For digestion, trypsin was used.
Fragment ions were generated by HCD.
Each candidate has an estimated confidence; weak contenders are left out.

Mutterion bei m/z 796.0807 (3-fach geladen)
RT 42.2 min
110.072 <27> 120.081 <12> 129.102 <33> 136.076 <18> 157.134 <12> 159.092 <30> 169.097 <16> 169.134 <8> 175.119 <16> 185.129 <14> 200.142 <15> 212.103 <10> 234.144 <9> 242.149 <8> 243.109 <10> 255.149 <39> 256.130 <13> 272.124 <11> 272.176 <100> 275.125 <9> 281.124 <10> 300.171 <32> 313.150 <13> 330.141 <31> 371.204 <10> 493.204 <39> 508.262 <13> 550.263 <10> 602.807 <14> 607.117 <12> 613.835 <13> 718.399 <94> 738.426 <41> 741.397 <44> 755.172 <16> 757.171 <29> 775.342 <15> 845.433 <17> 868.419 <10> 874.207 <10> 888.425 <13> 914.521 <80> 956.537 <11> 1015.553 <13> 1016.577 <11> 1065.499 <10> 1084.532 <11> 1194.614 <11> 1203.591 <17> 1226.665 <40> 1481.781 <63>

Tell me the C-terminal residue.
K, lysine.

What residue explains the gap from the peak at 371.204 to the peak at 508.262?
That is a gap of 137.058, so it matches histidine (H) (residue mass 137.059).

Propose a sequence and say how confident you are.
WLYSNQIPASPNTPVPIHHSK
Estimated confidence: high

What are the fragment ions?
110.072 -> immonium H, 129.102 -> y1-H2O+, 136.076 -> immonium Y, 159.092 -> immonium W, 169.097 -> PA internal, 212.103 -> PN internal, 234.144 -> y2+, 242.149 -> QI internal, 243.109 -> NQ internal, 256.130 -> PAS internal, 272.176 -> a2+, 275.125 -> HH internal, 300.171 -> b2+, 313.150 -> PNT internal, 330.141 -> SNQ internal, 371.204 -> y3+, 493.204 -> YSNQ internal, 508.262 -> y4+, 550.263 -> b4+, 613.835 -> y11++, 718.399 -> y6+, 741.397 -> y14++, 775.342 -> b6-NH3+, 888.425 -> b7-NH3+, 914.521 -> y8+, 1226.665 -> y11+, 1481.781 -> y14+

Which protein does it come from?
Sacsin (SACS, Q9NZJ4, Homo sapiens), residues 1365 to 1385.

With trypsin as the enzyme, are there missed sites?
Zero missed sites.

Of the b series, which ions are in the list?
b2 and b4.